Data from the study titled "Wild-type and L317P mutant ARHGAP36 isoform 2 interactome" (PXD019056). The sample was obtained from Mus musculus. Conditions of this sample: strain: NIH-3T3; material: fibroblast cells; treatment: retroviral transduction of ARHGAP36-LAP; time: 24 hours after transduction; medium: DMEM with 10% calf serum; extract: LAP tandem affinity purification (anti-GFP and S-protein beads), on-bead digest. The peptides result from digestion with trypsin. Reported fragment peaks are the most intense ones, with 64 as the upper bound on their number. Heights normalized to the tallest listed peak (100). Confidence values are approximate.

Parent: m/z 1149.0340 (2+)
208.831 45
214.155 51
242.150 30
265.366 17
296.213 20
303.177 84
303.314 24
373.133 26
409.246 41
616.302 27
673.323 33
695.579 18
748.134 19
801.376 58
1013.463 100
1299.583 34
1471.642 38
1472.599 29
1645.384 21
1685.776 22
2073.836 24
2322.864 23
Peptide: QILAADDVGDASQPDGAGPTDQR (highly likely)
Modified residues: none | Elemental formula: C93H149N29O39 | Explained intensity: 67% | Bonds covered: 8 of 22 | Source protein: Zinc finger and BTB domain-containing protein 7A (Zbtb7a, O88939) | Species: Mus musculus | Order taken from the database: Q1-I2, L3-V8, G9-D10, A11-Q13, P14-D15, G16-A17, P19-D21, Q22-R23
Assignments:
208.831 45 ?
214.155 51 a2
242.150 30 b2
265.366 17 ?
296.213 20 ?
303.177 84 y2
303.314 24 ?
373.133 26 int(AADD)
409.246 41 b4-NH3
616.302 27 y5
673.323 33 y6
695.579 18 ?
748.134 19 ?
801.376 58 y8
1013.463 100 y10
1299.583 34 y13
1471.642 38 y15
1472.599 29 ?
1645.384 21 ?
1685.776 22 ?
2073.836 24 ?
2322.864 23 ?